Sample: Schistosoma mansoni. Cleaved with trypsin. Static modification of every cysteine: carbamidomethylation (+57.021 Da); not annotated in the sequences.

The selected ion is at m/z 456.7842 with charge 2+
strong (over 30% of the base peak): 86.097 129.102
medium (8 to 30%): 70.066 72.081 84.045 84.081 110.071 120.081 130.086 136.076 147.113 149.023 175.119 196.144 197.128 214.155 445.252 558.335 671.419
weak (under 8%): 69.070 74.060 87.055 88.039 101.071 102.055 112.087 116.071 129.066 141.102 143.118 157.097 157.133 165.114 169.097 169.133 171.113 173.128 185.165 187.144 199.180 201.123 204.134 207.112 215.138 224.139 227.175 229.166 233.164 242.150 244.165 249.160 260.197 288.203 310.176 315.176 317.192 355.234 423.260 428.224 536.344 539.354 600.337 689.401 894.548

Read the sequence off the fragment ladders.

The precursor is at m/z 456.7842, its charge is 2+, and its neutral mass is 911.554 Da.

y ladder as read from the C-terminus, with water plus a proton (19.018) as the base:
y1 175.119: +156.101 = R
y3 317.192: +142.073 = tentatively A + A
y4 445.252: +128.060 = Q
y5 558.335: +113.083 = L/I
y6 671.419: +113.084 = L/I
From the final y ion to the whole peptide (MH+): 241.14 = possibly L/I + Q (order not shown)

b ions in order from the N-terminus, measured from a proton (1.007):
b2 242.150: +241.143 = possibly L/I + Q (order not shown)
b3 355.234: +113.084 = L/I

From these steps alone: [241.143 Da]LLQ[142.073 Da]R. L stands for leucine or isoleucine, which have the same mass.

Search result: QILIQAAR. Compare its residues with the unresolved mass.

QI weighs 241.143, for the gap of 241.143.
AA weighs 142.074, for the gap of 142.073.
The whole peptide comes to 911.555 Da, against 911.554 measured.

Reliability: high, 99%
Peak assignments:
imm(Q-17): 84.05
imm(L/I): 86.10
a1: 101.07
imm(R-17): 112.09
y1: 175.12
a2: 214.16
b2-18: 224.14
b2: 242.15
y3: 317.19
b3: 355.23
y4-17: 428.22
y4: 445.25
y5: 558.34
y6: 671.42